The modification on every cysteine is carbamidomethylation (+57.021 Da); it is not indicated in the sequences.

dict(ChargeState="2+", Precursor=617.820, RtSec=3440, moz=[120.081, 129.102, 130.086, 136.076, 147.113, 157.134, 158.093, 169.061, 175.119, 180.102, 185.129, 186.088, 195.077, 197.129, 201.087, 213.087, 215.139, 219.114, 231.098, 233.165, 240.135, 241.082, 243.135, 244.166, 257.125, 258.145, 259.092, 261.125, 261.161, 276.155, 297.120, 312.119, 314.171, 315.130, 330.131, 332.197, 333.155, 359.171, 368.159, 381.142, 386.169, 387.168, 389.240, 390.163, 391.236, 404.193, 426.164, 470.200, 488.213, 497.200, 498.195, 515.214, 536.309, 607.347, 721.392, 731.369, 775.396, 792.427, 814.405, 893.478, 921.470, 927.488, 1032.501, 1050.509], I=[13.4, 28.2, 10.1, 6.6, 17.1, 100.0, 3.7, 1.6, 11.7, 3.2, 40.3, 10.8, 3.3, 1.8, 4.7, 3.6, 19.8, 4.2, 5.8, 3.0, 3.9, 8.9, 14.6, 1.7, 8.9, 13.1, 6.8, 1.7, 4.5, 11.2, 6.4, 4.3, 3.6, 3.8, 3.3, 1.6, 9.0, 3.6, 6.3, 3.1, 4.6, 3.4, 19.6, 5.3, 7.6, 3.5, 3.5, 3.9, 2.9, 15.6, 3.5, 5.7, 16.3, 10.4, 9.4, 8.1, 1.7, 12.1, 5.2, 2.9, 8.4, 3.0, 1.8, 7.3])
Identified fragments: 147.113 [y1] | 276.155 [y2] | 389.240 [y3] | 536.309 [y4] | 607.347 [y5] | 721.392 [y6] | 792.427 [y7] | 921.470 [y8] | 1050.509 [y9] | 185.129 [b2] | 314.171 [b3] | 129.102 [y1-H2O] | 130.086 [y1-NH3] | 258.145 [y2-H2O] | 775.396 [y7-NH3] | 1032.501 [y9-H2O] | 157.134 [a2] | 158.093 [internal AN-CO] | 186.088 [internal AN] | 201.087 [internal EA] | 215.139 [internal LE-CO] | 219.114 [internal AF] | 231.098 [internal EE-CO] | 233.165 [internal FL-CO] | 241.082 [internal EE-H2O] | 243.135 [internal LE] | 257.125 [internal ANA] | 259.092 [internal EE] | 261.161 [internal FL] | 297.120 [internal EAN-H2O] | 312.119 [internal EEA-H2O] | 315.130 [internal EAN] | 330.131 [internal EEA] | 332.197 [internal AFL] | 333.155 [internal NAF] | 386.169 [internal EANA] | 404.193 [internal ANAF] | 120.081 [Imm-F]
Plausible peptides:
  ALEEANAFLEK: very high
PTMs: none | Molecular formula: C55H87N13O19 | Monoisotopic mass: 1233.6241 Da | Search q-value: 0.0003 | From protein: Peptidyl-prolyl cis-trans isomerase (TDE_2287, Q73KD1) | Protein positions: 115-125 | Organism: Treponema denticola | Neutral mass: 1233.625 Da

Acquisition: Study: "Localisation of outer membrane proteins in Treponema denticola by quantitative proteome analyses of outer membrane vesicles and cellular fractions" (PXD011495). Material from Treponema denticola ATCC 35405 was analysed. Sample conditions: strain: ATCC 35405. Protease used: trypsin. Spectra from Q Exactive, fragmentation method HCD.